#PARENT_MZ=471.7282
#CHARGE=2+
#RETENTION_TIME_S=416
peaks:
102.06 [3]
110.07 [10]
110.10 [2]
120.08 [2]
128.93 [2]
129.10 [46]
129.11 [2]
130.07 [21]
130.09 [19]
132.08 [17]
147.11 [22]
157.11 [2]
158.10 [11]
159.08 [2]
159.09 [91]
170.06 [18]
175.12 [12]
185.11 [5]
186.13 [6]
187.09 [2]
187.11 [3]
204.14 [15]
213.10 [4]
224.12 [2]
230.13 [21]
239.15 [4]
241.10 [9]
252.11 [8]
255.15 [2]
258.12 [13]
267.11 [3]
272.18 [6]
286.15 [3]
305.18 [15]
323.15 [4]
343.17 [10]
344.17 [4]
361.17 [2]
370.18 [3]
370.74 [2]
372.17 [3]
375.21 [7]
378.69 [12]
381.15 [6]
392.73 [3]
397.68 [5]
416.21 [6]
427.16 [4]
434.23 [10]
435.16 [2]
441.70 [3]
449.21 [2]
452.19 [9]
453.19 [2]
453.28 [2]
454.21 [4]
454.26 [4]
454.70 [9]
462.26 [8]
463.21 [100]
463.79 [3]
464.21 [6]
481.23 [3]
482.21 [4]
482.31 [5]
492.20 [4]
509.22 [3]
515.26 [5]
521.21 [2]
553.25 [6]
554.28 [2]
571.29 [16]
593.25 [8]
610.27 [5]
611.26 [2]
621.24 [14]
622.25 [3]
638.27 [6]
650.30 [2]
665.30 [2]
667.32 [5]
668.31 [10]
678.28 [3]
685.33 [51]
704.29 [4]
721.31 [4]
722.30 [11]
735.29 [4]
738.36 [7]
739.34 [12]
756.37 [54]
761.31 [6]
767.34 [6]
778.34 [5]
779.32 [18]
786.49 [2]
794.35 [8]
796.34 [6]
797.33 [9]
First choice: WANHETGK (confidence 0.99)
Modified residues: none; Chemical formula: C41H59N13O13; Precursor error: +6.7 ppm; Bonds covered: 7 of 7; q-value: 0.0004; Order taken from the database: none
Fragment ions: 102.06 is immonium E | 110.07 is immonium H | 129.10 is y1-H2O+ | 130.09 is y1-NH3+ | 147.11 is y1+ | 159.08 is internal TG | 159.09 is immonium W | 186.13 is y2-H2O+ | 187.11 is y2-NH3+ | 204.14 is y2+ | 224.12 is internal NH-CO | 230.13 is a2+ | 252.11 is internal NH | 258.12 is b2+ | 267.11 is internal HE | 286.15 is y5++ | 305.18 is y3+ | 323.15 is internal ANH | 343.17 is y6++ | 344.17 is a3+ | 370.18 is y7-NH3++ | 372.17 is b3+ | 378.69 is y7++ | 381.15 is internal NHE | 416.21 is y4-H2O+ | 434.23 is y4+ | 452.19 is internal ANHE | 463.21 is parent-NH3++ | 481.23 is a4+ | 492.20 is b4-NH3+ | 509.22 is b4+ | 571.29 is y5+ | 621.24 is b5-NH3+ | 638.27 is b5+ | 667.32 is y6-H2O+ | 668.31 is y6-NH3+ | 685.33 is y6+ | 721.31 is b6-H2O+ | 722.30 is b6-NH3+ | 738.36 is y7-H2O+ | 739.34 is y7-NH3+ | 756.37 is y7+ | 778.34 is b7-H2O+ | 779.32 is b7-NH3+ | 796.34 is b7+

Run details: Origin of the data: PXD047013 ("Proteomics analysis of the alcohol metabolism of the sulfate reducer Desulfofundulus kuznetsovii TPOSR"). Species: Desulfofundulus sp. TPOSR. Sample details: strain: TPOSR (DSM 110707); genome: GCF_011393055.1; material: cells; treatment: methanol (20 mM) as electron donor; time: mid-exponential phase. Cleavage enzyme: trypsin. The fragmentation method was HCD, and the measurements were made on Orbitrap Exploris 480.